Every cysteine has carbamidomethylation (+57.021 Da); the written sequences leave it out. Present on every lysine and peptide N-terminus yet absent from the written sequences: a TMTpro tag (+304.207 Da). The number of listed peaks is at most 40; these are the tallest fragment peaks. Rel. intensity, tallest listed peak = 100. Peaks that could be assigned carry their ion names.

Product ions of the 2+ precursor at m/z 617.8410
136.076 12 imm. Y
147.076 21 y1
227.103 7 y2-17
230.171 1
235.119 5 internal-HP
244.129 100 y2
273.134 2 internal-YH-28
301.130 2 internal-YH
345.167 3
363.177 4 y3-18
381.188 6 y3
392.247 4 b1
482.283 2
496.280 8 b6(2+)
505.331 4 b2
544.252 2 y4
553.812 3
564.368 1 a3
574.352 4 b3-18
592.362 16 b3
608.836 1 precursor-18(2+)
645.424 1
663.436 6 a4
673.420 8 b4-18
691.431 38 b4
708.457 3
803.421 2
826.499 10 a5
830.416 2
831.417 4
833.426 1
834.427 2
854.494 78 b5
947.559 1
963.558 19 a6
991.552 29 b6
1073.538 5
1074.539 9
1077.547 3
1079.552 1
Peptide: SLSVYHPQ
ID confidence: 99%
Modified residues: only the fixed ones; Formula: C50[13C]7H88N12[15N]2O16; Backbone bonds with an ion: 7 of 7; Order not fixed by the main ion series: none

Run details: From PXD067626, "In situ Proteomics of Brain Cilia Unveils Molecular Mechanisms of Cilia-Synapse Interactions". The sample was sourced from Mus musculus. Cleaved with trypsin. Method used for fragmentation: HCD.